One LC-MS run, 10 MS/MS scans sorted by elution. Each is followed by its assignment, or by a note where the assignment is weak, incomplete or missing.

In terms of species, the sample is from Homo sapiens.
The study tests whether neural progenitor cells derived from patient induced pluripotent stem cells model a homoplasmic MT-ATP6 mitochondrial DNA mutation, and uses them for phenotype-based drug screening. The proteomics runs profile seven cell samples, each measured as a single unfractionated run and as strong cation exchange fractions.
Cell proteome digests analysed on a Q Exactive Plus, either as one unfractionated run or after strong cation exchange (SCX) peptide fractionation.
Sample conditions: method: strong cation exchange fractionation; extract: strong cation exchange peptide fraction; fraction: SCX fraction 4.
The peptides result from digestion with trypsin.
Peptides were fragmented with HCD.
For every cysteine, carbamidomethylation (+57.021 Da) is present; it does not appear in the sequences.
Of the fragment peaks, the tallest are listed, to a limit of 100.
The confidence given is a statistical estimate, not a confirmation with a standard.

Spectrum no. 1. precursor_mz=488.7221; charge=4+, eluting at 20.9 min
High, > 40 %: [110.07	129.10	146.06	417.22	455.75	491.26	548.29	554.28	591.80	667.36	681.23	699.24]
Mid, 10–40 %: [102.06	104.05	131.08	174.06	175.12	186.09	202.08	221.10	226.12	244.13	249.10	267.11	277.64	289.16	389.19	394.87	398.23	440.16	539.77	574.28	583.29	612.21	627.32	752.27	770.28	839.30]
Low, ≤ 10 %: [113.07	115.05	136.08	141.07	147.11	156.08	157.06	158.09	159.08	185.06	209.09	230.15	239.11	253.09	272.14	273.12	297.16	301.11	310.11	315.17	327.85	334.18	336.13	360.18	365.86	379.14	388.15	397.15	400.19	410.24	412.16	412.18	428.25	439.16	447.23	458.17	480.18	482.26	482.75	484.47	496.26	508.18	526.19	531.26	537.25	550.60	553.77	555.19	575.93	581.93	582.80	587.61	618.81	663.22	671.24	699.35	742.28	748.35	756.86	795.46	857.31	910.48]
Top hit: [Carbamyl]-MEHNGSASNADKIHQNR, 90%
Mods: carbamylation on the N-terminus
Cleavages seen: 12 of 16
Fragment assignments: 102.06 imm E, 104.05 imm M, 110.07 imm H, 131.08 int. SA-CO, 141.07 int. SA-H2O, 158.09 y1-NH3, 159.08 int. SA, 175.12 y1, 186.09 int. NA, 202.08 int. SN, 239.11 int. EH-CO, 244.13 int. DK, 249.10 int. EH-H2O, 267.11 int. EH, 272.14 y2-NH3, 273.12 int. ASN, 277.64 y4^2, 289.16 y2, 301.11 int. NAD, 315.17 int. ADK, 327.85 y8^3, 334.18 y5^2, 365.86 y9^3, 388.15 int. SNAD, 394.87 y10^3, 398.23 y6^2, 400.19 y3-NH3, 417.22 y3, 428.25 int. ADKI, 447.23 y7-NH3^2, 455.75 y7^2, 482.26 y8-H2O^2, 482.75 y8-NH3^2, 484.47 prec-NH3^4, 491.26 y8^2, 537.25 y4-NH3, 539.77 y9-NH3^2, 548.29 y9^2, 554.28 y4, 582.80 y10-H2O^2, 583.29 y10-NH3^2, 591.80 y10^2, 618.81 y11-NH3^2, 627.32 y11^2, 667.36 y5, 699.35 y13^2, 795.46 y6, 910.48 y7

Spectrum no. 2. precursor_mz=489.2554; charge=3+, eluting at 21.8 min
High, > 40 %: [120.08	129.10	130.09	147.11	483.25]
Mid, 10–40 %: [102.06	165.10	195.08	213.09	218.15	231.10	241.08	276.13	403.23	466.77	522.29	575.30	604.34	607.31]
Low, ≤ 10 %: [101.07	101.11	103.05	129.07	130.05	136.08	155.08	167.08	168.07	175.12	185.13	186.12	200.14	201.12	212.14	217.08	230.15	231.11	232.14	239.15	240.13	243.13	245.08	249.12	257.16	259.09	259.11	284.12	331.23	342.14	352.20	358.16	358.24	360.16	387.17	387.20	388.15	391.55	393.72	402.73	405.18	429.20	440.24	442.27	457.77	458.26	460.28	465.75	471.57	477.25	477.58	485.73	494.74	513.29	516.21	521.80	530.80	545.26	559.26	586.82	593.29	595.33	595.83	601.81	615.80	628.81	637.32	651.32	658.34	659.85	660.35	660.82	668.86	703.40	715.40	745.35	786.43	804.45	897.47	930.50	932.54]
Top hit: EEFQKTKDELAK, 99%
Mods: none
Cleavages seen: 11 of 11
Fragment assignments: 101.07 imm Q, 101.11 imm K, 102.06 a1, 120.08 imm F, 129.10 y1-H2O, 130.09 y1-NH3, 147.11 y1, 185.13 int. LA, 200.14 y2-H2O, 201.12 y2-NH3, 212.14 int. KT-H2O, 217.08 int. DE-CO, 218.15 y2, 230.15 int. KT, 231.10 a2, 241.08 b2-H2O, 243.13 int. EL, 245.08 int. DE, 257.16 int. QK, 259.09 b2, 276.13 int. FQ, 331.23 y3, 352.20 y6^2, 358.16 int. DEL, 358.24 int. KTK, 387.17 int. EFQ-H2O, 388.15 b3-H2O, 393.72 y7-H2O^2, 402.73 y7^2, 403.23 y10^3, 405.18 int. EFQ, 429.20 int. DELA, 442.27 y4-H2O, 457.77 y8-H2O^2, 458.26 y8-NH3^2, 460.28 y4, 466.77 y8^2, 483.25 prec-H2O^3, 494.74 b8-H2O^2, 516.21 b4-H2O, 521.80 y9-H2O^2, 522.29 y9-NH3^2, 530.80 y9^2, 559.26 b9-H2O^2, 575.30 y5, 595.33 y10-H2O^2, 595.83 y10-NH3^2, 604.34 y10^2, 615.80 b10-H2O^2, 651.32 b11-H2O^2, 659.85 y11-H2O^2, 660.35 y11-NH3^2, 668.86 y11^2, 703.40 y6, 745.35 b6-H2O, 786.43 y7-H2O, 804.45 y7, 932.54 y8

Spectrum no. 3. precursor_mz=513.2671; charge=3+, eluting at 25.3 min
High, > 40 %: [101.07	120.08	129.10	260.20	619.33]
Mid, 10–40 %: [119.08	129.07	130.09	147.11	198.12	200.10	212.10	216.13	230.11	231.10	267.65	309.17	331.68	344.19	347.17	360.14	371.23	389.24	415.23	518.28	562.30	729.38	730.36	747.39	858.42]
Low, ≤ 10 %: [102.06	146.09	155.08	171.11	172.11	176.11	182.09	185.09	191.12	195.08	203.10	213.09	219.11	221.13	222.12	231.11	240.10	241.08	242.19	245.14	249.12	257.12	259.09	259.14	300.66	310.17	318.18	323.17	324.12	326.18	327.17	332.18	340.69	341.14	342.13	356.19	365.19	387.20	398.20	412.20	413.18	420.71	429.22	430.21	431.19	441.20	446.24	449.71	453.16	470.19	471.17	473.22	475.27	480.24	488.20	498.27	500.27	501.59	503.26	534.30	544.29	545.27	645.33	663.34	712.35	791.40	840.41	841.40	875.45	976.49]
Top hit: SKQAFTQQTEELK, 99%
Mods: none
Cleavages seen: 11 of 12
Fragment assignments: 101.07 imm Q, 102.06 imm E, 120.08 imm F, 129.10 y1-H2O, 130.09 y1-NH3, 147.11 y1, 172.11 int. QA-CO, 191.12 int. AF-CO, 198.12 b2-H2O, 200.10 int. QA, 203.10 int. TE-CO, 212.10 int. TQ-H2O, 213.09 int. TE-H2O, 216.13 b2, 219.11 int. AF, 221.13 int. FT-CO, 230.11 int. TQ, 231.10 int. TE, 231.11 int. FT-H2O, 241.08 int. EE-H2O, 242.19 y2-H2O, 249.12 int. FT, 257.12 int. QQ, 259.09 int. EE, 260.20 y2, 310.17 y5^2, 323.17 b6-H2O^2, 326.18 b3-H2O, 327.17 b3-NH3, 332.18 b6^2, 342.13 int. TEE-H2O, 344.19 b3, 347.17 int. QAF, 360.14 int. TEE, 365.19 y6-H2O^2, 371.23 y3-H2O, 387.20 b7-H2O^2, 389.24 y3, 398.20 b4-NH3, 415.23 b4, 429.22 y7-H2O^2, 473.22 int. TEEL, 475.27 int. KQAF, 480.24 y8-NH3^2, 488.20 int. QTEE, 500.27 y4-H2O, 518.28 y4, 534.30 a5, 544.29 b5-H2O, 545.27 b5-NH3, 562.30 b5, 619.33 y5, 645.33 b6-H2O, 663.34 b6, 729.38 y6-H2O, 730.36 y6-NH3, 747.39 y6, 791.40 b7, 858.42 y7-NH3, 875.45 y7, 976.49 y8

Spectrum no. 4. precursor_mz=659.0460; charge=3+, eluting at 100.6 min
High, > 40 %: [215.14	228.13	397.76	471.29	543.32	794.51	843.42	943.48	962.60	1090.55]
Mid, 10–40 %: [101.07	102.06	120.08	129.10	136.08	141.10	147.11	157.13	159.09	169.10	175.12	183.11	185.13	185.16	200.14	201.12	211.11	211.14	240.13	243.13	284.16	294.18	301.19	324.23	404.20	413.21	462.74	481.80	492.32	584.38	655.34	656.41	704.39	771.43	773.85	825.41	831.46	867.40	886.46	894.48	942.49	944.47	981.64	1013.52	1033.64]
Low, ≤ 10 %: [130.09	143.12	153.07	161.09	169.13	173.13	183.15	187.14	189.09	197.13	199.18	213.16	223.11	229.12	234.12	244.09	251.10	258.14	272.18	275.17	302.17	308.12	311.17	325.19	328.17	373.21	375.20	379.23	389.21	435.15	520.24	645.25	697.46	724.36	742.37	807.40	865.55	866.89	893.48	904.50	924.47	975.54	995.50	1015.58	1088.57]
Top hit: N[Deamidated]GSKGPLSTVAPAPLLPVQK, 99%
Mods: deamidation on N1
Cleavages seen: 13 of 19
Fragment assignments: 101.07 imm Q, 129.10 y1-H2O, 130.09 y1-NH3, 147.11 y1, 223.11 b5^2, 240.13 int. APA, 258.14 y2-NH3, 275.17 y2, 284.16 int. LST-H2O, 302.17 int. LST, 324.23 int. PLL, 325.19 int. PVQ, 328.17 b7^2, 379.23 int. PAPL, 397.76 y7^2, 413.21 b9-H2O^2, 462.74 b10-H2O^2, 471.29 y4, 481.80 y9^2, 492.32 int. PAPLL, 584.38 y5, 655.34 b7, 697.46 y6, 724.36 b8-H2O, 742.37 b8, 794.51 y7, 825.41 b9-H2O, 843.42 b9, 865.55 y8, 924.47 b10-H2O, 942.49 b10, 962.60 y9, 1013.52 b11, 1033.64 y10

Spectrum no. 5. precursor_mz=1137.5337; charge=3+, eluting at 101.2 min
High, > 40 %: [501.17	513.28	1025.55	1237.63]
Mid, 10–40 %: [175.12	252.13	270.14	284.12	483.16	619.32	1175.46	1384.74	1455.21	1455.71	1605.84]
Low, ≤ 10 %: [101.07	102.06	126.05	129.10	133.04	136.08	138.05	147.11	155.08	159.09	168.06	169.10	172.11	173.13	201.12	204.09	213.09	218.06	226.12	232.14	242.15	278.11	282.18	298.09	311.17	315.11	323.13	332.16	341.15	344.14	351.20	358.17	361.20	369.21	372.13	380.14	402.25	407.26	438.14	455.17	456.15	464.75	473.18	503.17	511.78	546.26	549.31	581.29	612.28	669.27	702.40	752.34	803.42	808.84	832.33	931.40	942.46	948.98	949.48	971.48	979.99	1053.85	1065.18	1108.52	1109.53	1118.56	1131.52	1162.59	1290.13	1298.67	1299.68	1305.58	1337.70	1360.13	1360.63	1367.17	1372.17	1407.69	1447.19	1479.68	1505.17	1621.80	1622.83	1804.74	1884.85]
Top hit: CGPGEPAYVDEPVNMSTPATVPDPPENVKWR at M+1, 60%; alternatively CGPGEPAYVDEPVN[Deamidated]MSTPATVPDPPENVKWR, 30%
The 1 Da shift has two readings: isotope or deamidation.
Fragment assignments (best match): 102.06 imm E, 133.04 a1, 136.08 imm Y, 155.08 int. GP, 159.09 imm W, 169.10 int. PA, 173.13 int. TV-CO, 175.12 y1, 201.12 int. TV, 213.09 int. PD, 218.06 b2, 252.13 int. TPA-H2O, 270.14 int. TPA, 284.12 int. PGE, 311.17 int. PVN, 315.11 b3, 323.13 int. PEN-H2O, 332.16 int. PAY, 341.15 int. PEN, 344.14 a4, 361.20 y2, 369.21 int. PATV, 372.13 b4, 464.75 y7^2, 473.18 a5, 483.16 b5-H2O, 501.17 b5, 513.28 y8^2, 546.26 int. PAYVD, 581.29 int. PATVPD, 619.32 y10^2, 669.27 b7, 702.40 y5, 803.42 y14^2, 832.33 b8, 931.40 b9, 1025.55 y8, 1131.52 prec-NH3^3, 1175.46 b11, 1237.63 y10, 1455.21 y26^2, 1455.71 y26^2 13C, 1605.84 y14, 1804.74 b17

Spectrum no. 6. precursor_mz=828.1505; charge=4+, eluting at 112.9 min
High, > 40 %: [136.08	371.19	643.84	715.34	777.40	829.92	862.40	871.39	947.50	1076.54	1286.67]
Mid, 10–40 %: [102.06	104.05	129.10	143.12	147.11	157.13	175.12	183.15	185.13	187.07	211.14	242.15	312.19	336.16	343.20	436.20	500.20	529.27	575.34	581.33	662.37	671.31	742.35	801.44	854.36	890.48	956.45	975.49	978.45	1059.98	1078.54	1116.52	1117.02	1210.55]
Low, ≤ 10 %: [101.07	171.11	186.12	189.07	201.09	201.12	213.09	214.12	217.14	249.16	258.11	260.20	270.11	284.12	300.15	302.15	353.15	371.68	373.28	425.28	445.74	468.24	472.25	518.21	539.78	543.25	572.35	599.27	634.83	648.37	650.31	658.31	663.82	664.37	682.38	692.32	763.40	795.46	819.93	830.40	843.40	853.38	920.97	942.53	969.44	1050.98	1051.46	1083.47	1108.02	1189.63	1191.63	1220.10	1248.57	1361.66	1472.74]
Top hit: QREEQAEPDGTEVADKTAYLMGLN[Deamidated]SSDLLK, 99%
Mods: deamidation on N24
Cleavages seen: 17 of 29
Fragment assignments: 101.07 a1, 102.06 imm E, 104.05 imm M, 129.10 y1-H2O, 136.08 imm Y, 143.12 int. VA-CO, 147.11 y1, 171.11 int. VA, 187.07 int. AD, 189.07 int. MG, 201.09 int. AE, 213.09 int. PD, 258.11 int. EQ, 260.20 y2, 270.11 int. PDG, 300.15 int. EVA, 302.15 int. LMG, 336.16 b5^2, 371.68 b6^2, 373.28 y3, 436.20 b7^2, 445.74 y8^2, 500.20 int. PDGTE, 539.78 y10^2, 543.25 b4, 575.34 y5, 599.27 int. PDGTEV, 662.37 y6, 671.31 b5, 742.35 b6, 777.40 y7, 843.40 a7, 853.38 b7-H2O, 854.36 b7-NH3, 871.39 b7, 890.48 y8, 920.97 y17^2, 947.50 y9, 969.44 b18-H2O^2, 978.45 b18^2, 1050.98 b19-H2O^2, 1051.46 b19-NH3^2, 1059.98 b19^2, 1076.54 y20-H2O^2, 1078.54 y10, 1083.47 b9, 1108.02 b20-NH3^2, 1116.52 b20^2, 1117.02 b20^2 13C, 1191.63 y11, 1210.55 b22^2, 1220.10 y23^2

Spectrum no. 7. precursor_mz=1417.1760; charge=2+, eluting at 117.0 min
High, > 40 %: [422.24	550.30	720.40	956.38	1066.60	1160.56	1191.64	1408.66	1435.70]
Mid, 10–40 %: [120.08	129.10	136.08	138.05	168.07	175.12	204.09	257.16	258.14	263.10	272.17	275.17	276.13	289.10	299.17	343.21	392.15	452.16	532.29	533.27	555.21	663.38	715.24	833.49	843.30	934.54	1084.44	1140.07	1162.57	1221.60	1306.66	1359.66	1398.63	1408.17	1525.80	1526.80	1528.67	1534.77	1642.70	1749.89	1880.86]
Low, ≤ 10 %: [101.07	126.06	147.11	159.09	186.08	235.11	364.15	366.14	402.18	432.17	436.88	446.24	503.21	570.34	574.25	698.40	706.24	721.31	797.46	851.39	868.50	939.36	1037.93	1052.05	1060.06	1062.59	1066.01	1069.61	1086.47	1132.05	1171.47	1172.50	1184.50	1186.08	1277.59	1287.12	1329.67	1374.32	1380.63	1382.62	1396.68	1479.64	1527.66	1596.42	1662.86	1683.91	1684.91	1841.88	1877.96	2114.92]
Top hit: DFEYCQLQSKVEDEQTLGLQFQK, 99%
Mods: only the fixed ones
Cleavages seen: 22 of 22
Fragment assignments: 101.07 imm Q, 120.08 imm F, 129.10 y1-H2O, 136.08 imm Y, 147.11 y1, 235.11 a2, 257.16 y2-H2O, 258.14 y2-NH3, 263.10 b2, 275.17 y2, 276.13 int. QF, 289.10 int. CQ, 299.17 int. GLQ, 364.15 a3, 392.15 b3, 402.18 int. CQL, 422.24 y3, 446.24 int. GLQF, 452.16 int. YCQ, 532.29 y4-H2O, 533.27 y4-NH3, 550.30 y4, 555.21 b4, 663.38 y5, 715.24 b5, 720.40 y6, 833.49 y7, 843.30 b6, 934.54 y8, 939.36 b7-NH3, 956.38 b7, 1060.06 y18^2, 1062.59 y9, 1084.44 b8, 1140.07 y19^2, 1171.47 b9, 1191.64 y10, 1221.60 y20^2, 1306.66 y11, 1359.66 y22^2, 1380.63 b11-H2O, 1398.63 b11, 1408.17 prec-H2O^2, 1408.66 prec-NH3^2, 1435.70 y12, 1534.77 y13, 1642.70 b13, 1662.86 y14, 1749.89 y15, 1877.96 y16

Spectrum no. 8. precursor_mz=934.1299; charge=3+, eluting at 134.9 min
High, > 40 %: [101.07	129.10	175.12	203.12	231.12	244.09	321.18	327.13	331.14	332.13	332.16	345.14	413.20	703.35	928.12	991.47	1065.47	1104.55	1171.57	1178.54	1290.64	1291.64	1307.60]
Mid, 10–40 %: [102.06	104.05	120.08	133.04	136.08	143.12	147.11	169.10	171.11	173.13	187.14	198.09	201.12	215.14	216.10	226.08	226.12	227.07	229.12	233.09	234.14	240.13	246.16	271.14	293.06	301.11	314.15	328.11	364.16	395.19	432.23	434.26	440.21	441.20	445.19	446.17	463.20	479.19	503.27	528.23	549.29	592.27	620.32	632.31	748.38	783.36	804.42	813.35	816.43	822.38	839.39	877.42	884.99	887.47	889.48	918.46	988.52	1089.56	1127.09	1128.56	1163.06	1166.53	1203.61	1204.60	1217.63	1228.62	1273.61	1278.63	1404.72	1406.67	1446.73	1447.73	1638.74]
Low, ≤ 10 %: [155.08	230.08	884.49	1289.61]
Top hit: QDTISNSLEEHVTQILNEQADISSK at M+1, 90%
Mods: none
Cleavages seen: 15 of 24
Fragment assignments: 101.07 a1, 102.06 imm E, 129.10 y1-H2O, 147.11 y1, 216.10 a2, 226.08 b2-H2O, 227.07 b2-NH3, 234.14 y2, 244.09 b2, 321.18 y3, 327.13 b3-H2O, 328.11 b3-NH3, 345.14 b3, 434.26 y4, 440.21 b4-H2O, 441.20 b4-NH3, 528.23 b5-NH3, 549.29 y5, 620.32 y6, 748.38 y7, 877.42 y8, 928.12 prec-NH3^3, 991.47 y9, 1104.55 y10, 1163.06 y21-NH3^2, 1171.57 y21^2, 1217.63 y11, 1278.63 y23^2, 1446.73 y13, 1447.73 y13 13C

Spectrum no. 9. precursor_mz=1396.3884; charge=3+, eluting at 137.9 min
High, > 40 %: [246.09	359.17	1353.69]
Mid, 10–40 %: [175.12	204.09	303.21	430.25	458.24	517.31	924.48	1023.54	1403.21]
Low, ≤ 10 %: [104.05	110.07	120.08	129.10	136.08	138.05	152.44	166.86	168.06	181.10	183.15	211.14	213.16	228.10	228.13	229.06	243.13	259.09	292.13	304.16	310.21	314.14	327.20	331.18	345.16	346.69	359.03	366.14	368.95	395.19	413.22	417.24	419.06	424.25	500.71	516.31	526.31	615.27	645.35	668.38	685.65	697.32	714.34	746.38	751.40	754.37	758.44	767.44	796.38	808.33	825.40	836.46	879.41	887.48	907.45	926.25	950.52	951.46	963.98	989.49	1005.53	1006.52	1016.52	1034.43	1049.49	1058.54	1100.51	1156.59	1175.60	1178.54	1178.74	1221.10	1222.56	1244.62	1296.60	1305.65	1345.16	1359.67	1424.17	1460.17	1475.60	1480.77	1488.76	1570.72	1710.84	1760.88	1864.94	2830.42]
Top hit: MNIVPIVNTNDAVVPPAEPNSDLQGVNVISVKDNDSLAAR at M+1, 90%
Mods: none
Cleavages seen: 15 of 39
Fragment assignments: 104.05 imm M, 175.12 y1, 183.15 int. PI-CO, 211.14 int. PI, 213.16 int. IV, 228.13 int. NI, 229.06 b2-NH3, 246.09 b2, 310.21 int. IVP, 327.20 int. NIV, 331.18 a3, 359.17 b3, 395.19 int. PPAE, 424.25 int. NIVP, 430.25 a4, 458.24 b4, 517.31 y5, 668.38 b6, 746.38 y7, 751.40 y14^2, 767.44 b7, 989.49 y9, 1156.59 y22^2, 1175.60 y11, 1221.10 y23^2, 1345.16 y26-NH3^2, 1353.69 y26^2, 1403.21 y27^2, 1480.77 b14, 1864.94 y36^2

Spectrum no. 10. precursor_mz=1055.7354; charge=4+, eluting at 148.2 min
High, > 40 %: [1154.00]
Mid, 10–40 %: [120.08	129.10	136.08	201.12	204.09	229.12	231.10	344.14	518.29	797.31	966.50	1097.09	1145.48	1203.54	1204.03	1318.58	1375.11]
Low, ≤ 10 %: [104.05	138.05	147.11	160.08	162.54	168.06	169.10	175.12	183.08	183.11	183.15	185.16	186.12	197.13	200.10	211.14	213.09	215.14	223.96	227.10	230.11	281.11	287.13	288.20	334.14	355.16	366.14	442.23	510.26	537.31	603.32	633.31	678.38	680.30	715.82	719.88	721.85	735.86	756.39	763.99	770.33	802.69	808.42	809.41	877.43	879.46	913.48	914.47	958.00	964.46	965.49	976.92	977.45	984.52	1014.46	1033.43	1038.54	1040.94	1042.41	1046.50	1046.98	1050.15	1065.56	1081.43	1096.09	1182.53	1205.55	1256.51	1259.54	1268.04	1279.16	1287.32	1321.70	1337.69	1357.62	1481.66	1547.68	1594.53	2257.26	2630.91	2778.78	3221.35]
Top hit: EEKDGELNVLDDILTEVPEQDDELYNPESEQDKNEK at M+1, 90%
Mods: none
Cleavages seen: 14 of 35
Fragment assignments: 129.10 y1-H2O, 136.08 imm Y, 147.11 y1, 231.10 a2, 344.14 int. LDD, 355.16 int. PEQ, 442.23 int. NVLD, 518.29 y4, 633.31 y5, 735.86 b13^2, 802.69 y20^3, 976.92 y16^2, 977.45 y8, 1014.46 b9, 1040.94 y17^2, 1145.48 y19-NH3^2, 1154.00 y19^2, 1203.54 y10, 1259.54 y21-NH3^2, 1268.04 y21^2, 1318.58 y22^2, 1357.62 b12, 1375.11 y23^2